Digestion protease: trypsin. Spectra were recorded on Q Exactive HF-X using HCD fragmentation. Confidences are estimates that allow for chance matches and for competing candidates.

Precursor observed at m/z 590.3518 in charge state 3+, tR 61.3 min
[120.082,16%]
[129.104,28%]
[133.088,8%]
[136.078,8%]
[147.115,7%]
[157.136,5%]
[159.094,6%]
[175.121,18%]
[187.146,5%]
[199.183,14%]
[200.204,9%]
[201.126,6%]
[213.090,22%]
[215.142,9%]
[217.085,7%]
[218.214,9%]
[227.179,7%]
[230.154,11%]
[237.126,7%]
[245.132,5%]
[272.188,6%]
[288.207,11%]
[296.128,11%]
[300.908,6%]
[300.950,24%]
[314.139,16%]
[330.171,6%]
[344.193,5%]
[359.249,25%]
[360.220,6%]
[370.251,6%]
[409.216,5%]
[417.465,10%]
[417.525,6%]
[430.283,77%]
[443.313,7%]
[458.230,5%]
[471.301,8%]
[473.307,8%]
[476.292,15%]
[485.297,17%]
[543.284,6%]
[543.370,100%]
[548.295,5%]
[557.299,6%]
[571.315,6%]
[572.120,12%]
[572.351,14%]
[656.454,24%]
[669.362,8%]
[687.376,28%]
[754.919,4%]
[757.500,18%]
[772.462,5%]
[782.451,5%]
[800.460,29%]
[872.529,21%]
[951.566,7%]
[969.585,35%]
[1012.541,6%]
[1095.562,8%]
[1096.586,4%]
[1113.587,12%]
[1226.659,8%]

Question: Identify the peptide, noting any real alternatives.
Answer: TKAGITDLPDTLLAAIR [0.99]

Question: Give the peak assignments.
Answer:
mz,ion
175.121,y1
187.146,int IT-CO
199.183,int LL-CO
213.090,int PD
215.142,int IT
217.085,int TD
227.179,int LL
230.154,b2
272.188,y5++
288.207,y2
296.128,int PDT-H2O
314.139,int PDT
330.171,int ITD
344.193,b7++
359.249,y3
370.251,y7-H2O++
430.283,y4
471.301,b5
476.292,y9-H2O++
485.297,y9++
543.370,y5
548.295,b11-H2O++
557.299,b11++
572.351,b6
656.454,y6
669.362,b7-H2O
687.376,b7
757.500,y7
772.462,a8
782.451,b8-H2O
800.460,b8
872.529,y8
951.566,y9-H2O
969.585,y9
1012.541,b10
1113.587,b11

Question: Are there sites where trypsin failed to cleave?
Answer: No cut occurred after K2, so the count is 1.

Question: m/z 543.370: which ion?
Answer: The signal at m/z 543.370 corresponds to y5, namely the last 5 residues (LAAIR), charge 1+.